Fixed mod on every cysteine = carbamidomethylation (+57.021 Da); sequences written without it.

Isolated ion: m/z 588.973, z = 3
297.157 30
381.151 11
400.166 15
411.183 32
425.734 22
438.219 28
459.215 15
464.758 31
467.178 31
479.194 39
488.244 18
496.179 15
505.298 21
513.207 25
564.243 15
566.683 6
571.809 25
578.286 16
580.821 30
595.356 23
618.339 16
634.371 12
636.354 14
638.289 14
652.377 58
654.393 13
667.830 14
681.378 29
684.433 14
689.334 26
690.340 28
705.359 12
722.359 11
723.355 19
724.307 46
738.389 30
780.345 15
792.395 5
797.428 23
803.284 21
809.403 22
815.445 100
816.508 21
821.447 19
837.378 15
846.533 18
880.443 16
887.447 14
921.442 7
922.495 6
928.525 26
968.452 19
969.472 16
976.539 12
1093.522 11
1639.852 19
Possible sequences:
1. NPWDPNILYGPLHTK (confidence 0.90)
Formula: C83H121N21O22 | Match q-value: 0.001 | Taxon: Mus musculus | Neutral mass: 1763.897 Da | Peptide ends: one end was not made by the enzyme | Order not shown by the fragments: N1-D4, P5-N6, P11-K15
Annotated peaks: 381.151 b3-NH3, 464.758 y8++, 496.179 b4-NH3, 513.207 b4, 595.356 y5, 618.339 y11-NH3++, 634.371 y6-H2O, 652.377 y6, 724.307 b6, 797.428 y7-H2O, 815.445 y7, 837.378 b7, 928.525 y8

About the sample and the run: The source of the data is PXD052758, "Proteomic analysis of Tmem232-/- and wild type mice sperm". This one is from Mus musculus. Experimental condition: material: sperm from caudal epididymis; time: 8 weeks old; multiplexed genotypes: Tmem232 knockout and wild type. The digest was prepared with trypsin. For these measurements the instrument was timsTOF Pro. Fragment m/z values are singly charged equivalents where a charge could be assigned, and as recorded otherwise.